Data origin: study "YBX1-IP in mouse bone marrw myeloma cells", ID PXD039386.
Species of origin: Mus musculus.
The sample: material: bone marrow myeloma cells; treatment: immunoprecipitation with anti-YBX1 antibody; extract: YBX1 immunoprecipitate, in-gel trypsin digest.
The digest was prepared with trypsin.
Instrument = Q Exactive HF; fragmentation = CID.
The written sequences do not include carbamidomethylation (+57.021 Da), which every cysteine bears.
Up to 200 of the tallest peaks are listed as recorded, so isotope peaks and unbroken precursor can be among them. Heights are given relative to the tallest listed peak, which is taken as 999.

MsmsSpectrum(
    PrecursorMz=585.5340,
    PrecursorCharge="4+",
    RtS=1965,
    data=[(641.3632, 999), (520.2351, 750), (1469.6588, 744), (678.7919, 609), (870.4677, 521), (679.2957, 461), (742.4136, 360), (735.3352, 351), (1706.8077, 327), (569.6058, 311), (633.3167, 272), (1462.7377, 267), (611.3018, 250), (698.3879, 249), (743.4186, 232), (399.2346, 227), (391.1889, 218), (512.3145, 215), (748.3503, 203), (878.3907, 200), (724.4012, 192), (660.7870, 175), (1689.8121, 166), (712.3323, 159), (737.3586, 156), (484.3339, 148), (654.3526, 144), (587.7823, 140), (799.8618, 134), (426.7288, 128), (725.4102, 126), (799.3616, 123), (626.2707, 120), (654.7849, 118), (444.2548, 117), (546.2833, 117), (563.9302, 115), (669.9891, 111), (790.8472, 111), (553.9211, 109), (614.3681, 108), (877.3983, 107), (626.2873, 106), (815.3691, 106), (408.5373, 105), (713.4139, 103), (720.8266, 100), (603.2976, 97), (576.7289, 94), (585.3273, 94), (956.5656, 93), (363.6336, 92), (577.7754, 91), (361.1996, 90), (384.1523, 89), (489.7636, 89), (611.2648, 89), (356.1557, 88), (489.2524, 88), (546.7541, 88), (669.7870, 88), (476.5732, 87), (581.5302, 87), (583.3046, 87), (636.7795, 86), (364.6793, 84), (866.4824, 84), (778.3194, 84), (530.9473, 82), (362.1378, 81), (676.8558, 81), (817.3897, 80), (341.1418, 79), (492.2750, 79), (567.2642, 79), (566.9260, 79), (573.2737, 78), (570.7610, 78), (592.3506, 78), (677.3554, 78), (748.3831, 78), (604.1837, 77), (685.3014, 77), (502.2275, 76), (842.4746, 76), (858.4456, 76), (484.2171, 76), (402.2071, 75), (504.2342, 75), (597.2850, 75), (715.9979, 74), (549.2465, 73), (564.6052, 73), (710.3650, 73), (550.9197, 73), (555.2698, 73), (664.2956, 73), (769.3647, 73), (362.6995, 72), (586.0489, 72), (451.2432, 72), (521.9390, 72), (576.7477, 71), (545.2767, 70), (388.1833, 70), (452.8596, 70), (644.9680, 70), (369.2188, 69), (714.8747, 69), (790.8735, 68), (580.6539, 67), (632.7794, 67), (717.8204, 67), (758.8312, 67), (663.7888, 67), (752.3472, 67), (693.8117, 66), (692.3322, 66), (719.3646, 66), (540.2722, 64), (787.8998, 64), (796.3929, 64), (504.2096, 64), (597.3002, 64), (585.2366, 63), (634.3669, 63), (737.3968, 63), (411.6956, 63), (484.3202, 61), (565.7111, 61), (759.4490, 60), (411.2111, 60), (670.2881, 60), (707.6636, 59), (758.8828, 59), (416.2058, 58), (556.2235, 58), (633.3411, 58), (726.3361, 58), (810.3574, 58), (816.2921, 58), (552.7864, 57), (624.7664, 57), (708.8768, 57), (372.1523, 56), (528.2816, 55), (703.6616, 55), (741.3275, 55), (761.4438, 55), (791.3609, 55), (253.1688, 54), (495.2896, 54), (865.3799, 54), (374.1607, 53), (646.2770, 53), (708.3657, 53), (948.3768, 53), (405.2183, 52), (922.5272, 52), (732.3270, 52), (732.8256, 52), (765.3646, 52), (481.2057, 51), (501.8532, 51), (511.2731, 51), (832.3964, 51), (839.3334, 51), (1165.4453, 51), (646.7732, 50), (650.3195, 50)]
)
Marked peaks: y3 +SER at 391.1889, y4 +E at 520.2351, y5 +L at 633.3167, y6 +D at 748.3503, y7 +E at 877.3983, y11^2 at 678.7919, y12 +I at 1469.6588, y12^2 at 735.3352, y13^2 +Q at 799.3616, b3 +IRE at 399.2346, b4 +L at 512.3145, b5 +E at 641.3632, b6 +T at 742.4136, b7 +Q at 870.4677, b8^2 +I at 492.2750, b10^2 +SE(na) at 611.3018, b12 +LQ at 1462.7377, b13^2 +E at 796.3929, b14 +D at 1706.8077, y3-17 at 374.1607, y4-18 at 502.2275, y10-18^2 at 626.2707, y11-18^2 at 669.7870, y12-18^2 at 726.3361, y13-17^2 at 790.8472, b2-17 at 253.1688, b4-17 at 495.2896, b6-18 at 724.4012, b6-18^2 at 362.6995, b7-18^2 at 426.7288, a4 at 484.3202, y11-18^2 M+1 at 670.2881, y11^2 M+1 at 679.2957, b6-18 M+1 at 725.4102, b6 M+1 at 743.4186, y13^2 M+1 at 799.8618
Top hit: IRELETQISELQEDLESER and a sodium ion in place of a proton (+21.982 Da), position not fixed by the fragments [probable]
Source protein: Myosin-9 (Myh9, Q8VDD5); Position in protein: 1106-1124; Organism: Mus musculus; Neutral mass: 2338.107 Da